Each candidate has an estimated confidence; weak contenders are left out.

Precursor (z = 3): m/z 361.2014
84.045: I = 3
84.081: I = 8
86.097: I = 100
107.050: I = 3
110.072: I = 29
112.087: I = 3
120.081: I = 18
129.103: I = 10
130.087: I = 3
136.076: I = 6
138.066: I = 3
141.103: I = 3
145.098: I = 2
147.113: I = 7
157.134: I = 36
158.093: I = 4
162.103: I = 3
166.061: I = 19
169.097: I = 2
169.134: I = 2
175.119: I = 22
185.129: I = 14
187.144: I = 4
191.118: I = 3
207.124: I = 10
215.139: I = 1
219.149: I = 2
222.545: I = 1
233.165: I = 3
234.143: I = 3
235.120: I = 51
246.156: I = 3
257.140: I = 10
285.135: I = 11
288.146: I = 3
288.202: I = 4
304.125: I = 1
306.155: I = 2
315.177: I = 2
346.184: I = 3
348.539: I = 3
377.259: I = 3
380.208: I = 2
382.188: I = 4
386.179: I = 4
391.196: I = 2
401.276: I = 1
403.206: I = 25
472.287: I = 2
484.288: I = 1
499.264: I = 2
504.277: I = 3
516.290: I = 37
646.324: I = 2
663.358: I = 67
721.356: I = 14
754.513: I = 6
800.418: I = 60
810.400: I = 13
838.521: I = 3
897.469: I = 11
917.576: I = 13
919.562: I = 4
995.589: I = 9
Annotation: 175.119 y1 | 346.184 y3 | 403.206 y4 | 516.290 y5 | 663.358 y6 | 800.418 y7 | 897.469 y8 | 185.129 b2 | 158.093 y1-NH3 | 386.179 y4-NH3 | 499.264 y5-NH3 | 157.134 a2 | 141.103 internal AP-CO | 169.097 internal AP | 207.124 internal PH-CO | 235.120 internal PH | 257.140 internal HF-CO | 285.135 internal HF | 306.155 internal APH | 382.188 internal PHF | 86.097 imm(L/I) | 110.072 imm(H) | 112.087 imm(R-NH3) | 120.081 imm(F)
Best candidate: LAPHFIGGNR - almost certain, 99%
PTMs: none | Elemental formula: C49H76N16O12 | Monoisotopic mass: 1080.5829 Da | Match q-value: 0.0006 | From protein: Biotin carboxylase (SMACR_09567, A0A8S8ZG96) | Position in protein: 21-30 | Protein's organism: Sordaria macrospora | Observed mass: 1080.582 Da

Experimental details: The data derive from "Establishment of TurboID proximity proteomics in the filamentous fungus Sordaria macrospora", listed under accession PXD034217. Sample species: Sordaria macrospora. Conditions of this sample: material: mycelium; medium: Sordaria Westergaard's medium with 50 nM biotin and 40 mg/L arginine; time: 4 days growth; treatment: biotin boost 10 µM, 30 min; extract: biotin affinity purification (Strep-Tactin). Cleaved with trypsin. The instrument used was Q Exactive HF. Where isotope peaks gave a fragment's charge, it was converted to its singly charged m/z.